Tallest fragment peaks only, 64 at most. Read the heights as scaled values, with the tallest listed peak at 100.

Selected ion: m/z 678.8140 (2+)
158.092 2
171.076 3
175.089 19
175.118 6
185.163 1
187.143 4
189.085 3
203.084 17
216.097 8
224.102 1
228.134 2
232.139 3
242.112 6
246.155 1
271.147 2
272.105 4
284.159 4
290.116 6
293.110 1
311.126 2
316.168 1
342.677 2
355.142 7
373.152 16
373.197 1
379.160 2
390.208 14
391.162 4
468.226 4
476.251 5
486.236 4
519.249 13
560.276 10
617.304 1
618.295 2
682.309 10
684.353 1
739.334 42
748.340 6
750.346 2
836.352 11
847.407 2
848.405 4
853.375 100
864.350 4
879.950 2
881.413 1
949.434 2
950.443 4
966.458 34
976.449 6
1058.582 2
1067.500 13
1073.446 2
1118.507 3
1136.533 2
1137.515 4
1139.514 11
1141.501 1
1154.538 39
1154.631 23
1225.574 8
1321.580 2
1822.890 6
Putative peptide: MATTATMATSGSAR [0.90]
Modifications: none; Molecular formula: C52H93N17O21S2; Calculated monoisotopic mass: 1355.6173 Da; Precursor mass error: -2.9 ppm; Measured neutral mass: 1355.613 Da; Residues the ladder does not order: T3-A5, T6-S10, G11-S12
Fragment annotation: 158.092 [y1-NH3+], 175.089 [a2+], 175.118 [y1+], 203.084 [b2+], 216.097 [internal-GSA], 246.155 [y2+], 390.208 [y4+], 391.162 [internal-MATS], 560.276 [y6-H2O+], 881.413 [y9+], 1136.533 [y12-H2O+], 1137.515 [y12-NH3+], 1154.538 [y12+], 1225.574 [y13+]

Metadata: Sampled organism(s): Homo sapiens. Sample conditions: strain: HCT116; material: cells; treatment: doxorubicin and biotin; dose: doxorubicin 1 µM; biotin 50 µM; time: 24 h; medium: McCoy's 5A with dialyzed FBS; extract: streptavidin enrichment of biotinylated proteins. Cleavage enzyme: trypsin. Tandem mass spectra were obtained on Q Exactive. Fragment peaks have been charge-reduced to 1+ wherever their charge could be determined.